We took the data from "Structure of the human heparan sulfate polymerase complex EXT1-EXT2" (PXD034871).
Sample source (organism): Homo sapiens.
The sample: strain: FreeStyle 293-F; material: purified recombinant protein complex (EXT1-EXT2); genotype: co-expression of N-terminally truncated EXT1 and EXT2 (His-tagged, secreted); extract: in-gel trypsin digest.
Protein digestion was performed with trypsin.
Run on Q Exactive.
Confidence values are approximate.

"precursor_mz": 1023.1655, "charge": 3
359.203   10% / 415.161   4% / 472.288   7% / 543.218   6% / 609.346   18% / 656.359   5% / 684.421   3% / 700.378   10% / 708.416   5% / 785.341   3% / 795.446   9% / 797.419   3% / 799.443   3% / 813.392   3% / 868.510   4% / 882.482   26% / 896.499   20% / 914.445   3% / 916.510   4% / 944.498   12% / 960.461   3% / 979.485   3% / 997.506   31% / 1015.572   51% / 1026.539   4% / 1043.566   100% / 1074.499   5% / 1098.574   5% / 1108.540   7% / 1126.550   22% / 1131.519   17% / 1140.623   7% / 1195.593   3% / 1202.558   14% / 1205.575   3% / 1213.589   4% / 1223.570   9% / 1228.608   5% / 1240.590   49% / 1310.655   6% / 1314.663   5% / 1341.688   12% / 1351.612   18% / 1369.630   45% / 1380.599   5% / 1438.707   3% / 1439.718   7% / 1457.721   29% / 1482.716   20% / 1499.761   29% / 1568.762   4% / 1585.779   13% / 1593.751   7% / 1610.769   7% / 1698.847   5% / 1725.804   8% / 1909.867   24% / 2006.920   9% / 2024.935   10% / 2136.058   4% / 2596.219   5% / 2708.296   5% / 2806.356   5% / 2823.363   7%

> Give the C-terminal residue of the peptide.
R (arginine).

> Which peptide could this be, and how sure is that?
FPDALRPFVPW[+15.9949]DQLENEDSSVHISPR, probability 85%

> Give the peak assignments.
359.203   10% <y3> / 415.161   4% <PW[+15.9949]D internal> / 472.288   7% <y4> / 543.218   6% <PW[+15.9949]DQ internal> / 609.346   18% <y5> / 656.359   5% <unknown> / 684.421   3% <unknown> / 700.378   10% <b6> / 708.416   5% <y6> / 785.341   3% <PW[+15.9949]DQLE internal> / 795.446   9% <y7> / 797.419   3% <unknown> / 799.443   3% <unknown> / 813.392   3% <unknown> / 868.510   4% <unknown> / 882.482   26% <y8> / 896.499   20% <unknown> / 914.445   3% <unknown> / 916.510   4% <unknown> / 944.498   12% <b8> / 960.461   3% <unknown> / 979.485   3% <unknown> / 997.506   31% <y9> / 1015.572   51% <a9> / 1026.539   4% <b9-NH3> / 1043.566   100% <b9> / 1074.499   5% <unknown> / 1098.574   5% <unknown> / 1108.540   7% <y10-H2O> / 1126.550   22% <y10> / 1131.519   17% <unknown> / 1140.623   7% <b10> / 1195.593   3% <unknown> / 1202.558   14% <unknown> / 1205.575   3% <unknown> / 1213.589   4% <unknown> / 1223.570   9% <y11-NH3> / 1228.608   5% <unknown> / 1240.590   49% <y11> / 1310.655   6% <unknown> / 1314.663   5% <unknown> / 1341.688   12% <unknown> / 1351.612   18% <y12-H2O> / 1369.630   45% <y12> / 1380.599   5% <unknown> / 1438.707   3% <unknown> / 1439.718   7% <b12-H2O> / 1457.721   29% <b12> / 1482.716   20% <y13> / 1499.761   29% <unknown> / 1568.762   4% <b13-NH3> / 1585.779   13% <b13> / 1593.751   7% <y14-NH3> / 1610.769   7% <y14> / 1698.847   5% <unknown> / 1725.804   8% <y15> / 1909.867   24% <y16-H2O> / 2006.920   9% <y17-H2O> / 2024.935   10% <y17> / 2136.058   4% <unknown> / 2596.219   5% <b22> / 2708.296   5% <unknown> / 2806.356   5% <y24-NH3> / 2823.363   7% <y24>

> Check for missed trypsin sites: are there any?
The peptide contains none.